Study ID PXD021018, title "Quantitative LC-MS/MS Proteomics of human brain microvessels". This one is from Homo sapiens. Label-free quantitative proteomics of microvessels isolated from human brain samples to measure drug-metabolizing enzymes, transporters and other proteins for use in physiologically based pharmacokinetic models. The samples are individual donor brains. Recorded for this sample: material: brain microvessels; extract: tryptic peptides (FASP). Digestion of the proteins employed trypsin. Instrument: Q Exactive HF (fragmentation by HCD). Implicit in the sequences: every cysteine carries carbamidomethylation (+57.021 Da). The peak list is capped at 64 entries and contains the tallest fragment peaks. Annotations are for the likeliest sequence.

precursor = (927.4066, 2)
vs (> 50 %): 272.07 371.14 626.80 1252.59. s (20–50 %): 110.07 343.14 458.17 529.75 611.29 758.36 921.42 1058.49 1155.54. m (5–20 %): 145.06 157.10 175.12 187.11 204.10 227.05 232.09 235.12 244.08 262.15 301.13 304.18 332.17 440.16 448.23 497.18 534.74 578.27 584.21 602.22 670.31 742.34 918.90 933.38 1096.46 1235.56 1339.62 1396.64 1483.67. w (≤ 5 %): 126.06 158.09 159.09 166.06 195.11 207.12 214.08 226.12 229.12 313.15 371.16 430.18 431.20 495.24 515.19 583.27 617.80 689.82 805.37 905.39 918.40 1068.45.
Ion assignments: 110.07 imm H, 145.06 internal SG, 158.09 y1-NH3, 159.09 imm W, 175.12 y1, 187.11 internal VS, 195.11 internal PP, 207.12 internal PH-CO, 214.08 internal SGS-H2O, 232.09 internal SGS, 235.12 internal PH, 244.08 a2, 262.15 y2, 272.07 b2, 301.13 internal HY, 332.17 internal PPH, 343.14 a3, 371.14 b3, 430.18 a4, 431.20 y3-NH3, 440.16 b4-H2O, 448.23 y3, 458.17 b4, 495.24 internal PPHY, 497.18 b5-H2O, 515.19 b5, 529.75 y7^2, 578.27 y8^2, 584.21 b6-H2O, 602.22 b6, 611.29 y4, 617.80 y9-H2O^2, 626.80 y9^2, 670.31 y10^2, 689.82 y11-H2O^2, 742.34 y12^2, 758.36 y5, 805.37 internal PPHYFY, 905.39 a9, 918.40 prec-H2O^2, 918.90 prec-NH3^2, 921.42 y6, 933.38 b9, 1058.49 y7, 1068.45 a10, 1096.46 b10, 1155.54 y8, 1235.56 y9-NH3, 1252.59 y9, 1339.62 y10, 1396.64 y11, 1483.67 y12
Leading candidate: CQ(-nh3)VSGSPPHYFYWSR
ID confidence: likely
Alternatives: -
Neutral mass: 1852.799 Da